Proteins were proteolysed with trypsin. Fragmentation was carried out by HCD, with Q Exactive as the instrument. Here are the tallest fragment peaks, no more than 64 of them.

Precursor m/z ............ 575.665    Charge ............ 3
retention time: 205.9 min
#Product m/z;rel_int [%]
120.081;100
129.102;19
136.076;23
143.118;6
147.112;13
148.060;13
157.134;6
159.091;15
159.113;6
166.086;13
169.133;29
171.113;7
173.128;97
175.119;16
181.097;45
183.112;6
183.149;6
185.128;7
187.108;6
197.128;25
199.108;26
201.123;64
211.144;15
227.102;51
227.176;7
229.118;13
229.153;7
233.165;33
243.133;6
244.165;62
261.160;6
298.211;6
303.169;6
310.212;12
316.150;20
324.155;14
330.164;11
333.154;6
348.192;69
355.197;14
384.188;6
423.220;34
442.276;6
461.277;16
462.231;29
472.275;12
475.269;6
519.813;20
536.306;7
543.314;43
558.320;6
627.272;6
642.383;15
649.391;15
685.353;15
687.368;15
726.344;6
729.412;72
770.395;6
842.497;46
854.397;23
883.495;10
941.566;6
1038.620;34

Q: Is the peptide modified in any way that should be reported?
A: No reportable modification.

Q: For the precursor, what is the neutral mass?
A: It comes to 1723.973 Da, via (m/z − 1.00728) × 3.

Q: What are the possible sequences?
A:
  SLFIPEPVISVAVEPK (99%)

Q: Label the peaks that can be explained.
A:
* 120.081 = imm. F
* 129.102 = y1-H2O
* 143.118 = int VA-CO
* 147.112 = y1
* 169.133 = int PV-CO
* 171.113 = int VA
* 173.128 = a2
* 183.112 = b2-H2O
* 183.149 = int IP-CO
* 187.108 = y3^2
* 197.128 = int PV
* 199.108 = int PE-CO
* 201.123 = b2
* 211.144 = int IP
* 227.102 = int PE
* 229.118 = int VE
* 233.165 = int LF-CO
* 244.165 = y2
* 261.160 = int LF
* 310.212 = int PVI
* 324.155 = int PEP
* 348.192 = b3
* 355.197 = y3-H2O
* 461.277 = b4
* 472.275 = y4
* 519.813 = y10^2
* 536.306 = int PEPVI
* 543.314 = y5
* 642.383 = y6
* 687.368 = b6
* 729.412 = y7
* 842.497 = y8
* 883.495 = b8
* 941.566 = y9
* 1038.620 = y10

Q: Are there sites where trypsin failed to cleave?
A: No site was missed.

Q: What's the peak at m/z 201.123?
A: The signal at m/z 201.123 is annotated b2: the first 2 residues (SL), charge 1+.